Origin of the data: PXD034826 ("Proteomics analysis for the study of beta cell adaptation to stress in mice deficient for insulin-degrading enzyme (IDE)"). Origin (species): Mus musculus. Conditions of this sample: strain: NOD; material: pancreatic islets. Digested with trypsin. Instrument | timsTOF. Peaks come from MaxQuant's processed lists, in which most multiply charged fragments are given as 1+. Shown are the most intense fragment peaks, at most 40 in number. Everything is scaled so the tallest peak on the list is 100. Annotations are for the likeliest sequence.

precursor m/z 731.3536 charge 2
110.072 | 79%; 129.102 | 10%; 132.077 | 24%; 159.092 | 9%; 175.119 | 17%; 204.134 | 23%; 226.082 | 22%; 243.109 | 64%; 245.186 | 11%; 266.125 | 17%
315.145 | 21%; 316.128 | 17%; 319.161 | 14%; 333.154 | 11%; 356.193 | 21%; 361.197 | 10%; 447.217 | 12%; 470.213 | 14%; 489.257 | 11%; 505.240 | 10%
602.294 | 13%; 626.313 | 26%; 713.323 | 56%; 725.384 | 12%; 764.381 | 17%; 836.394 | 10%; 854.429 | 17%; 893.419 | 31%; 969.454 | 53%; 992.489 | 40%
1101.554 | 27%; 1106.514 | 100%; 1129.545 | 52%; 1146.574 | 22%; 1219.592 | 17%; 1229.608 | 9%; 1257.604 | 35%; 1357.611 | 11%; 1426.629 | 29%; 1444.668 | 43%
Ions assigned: y1 at 175.119; y2 at 361.197; y3 at 489.257; y4 at 626.313; y5 at 725.384; y6 at 854.429; y7 at 969.454; y8 at 1106.514; y9 at 1219.592; b2 at 243.109; b3 at 356.193; b7 at 836.394; b2-NH3 at 226.082; internal HQ at 266.125; internal QW at 315.145; imm. H at 110.072; imm. W at 159.092
Peptide call: NQLHDEVHQWR
Confidence in the match: 99%
Molecular formula: C63H92N22O19 | Calculated mass: 1460.6909 Da | Bonds covered: 9 of 10 | Precursor neutral mass: 1460.693 Da | Residues whose order the peaks leave open: N1-Q2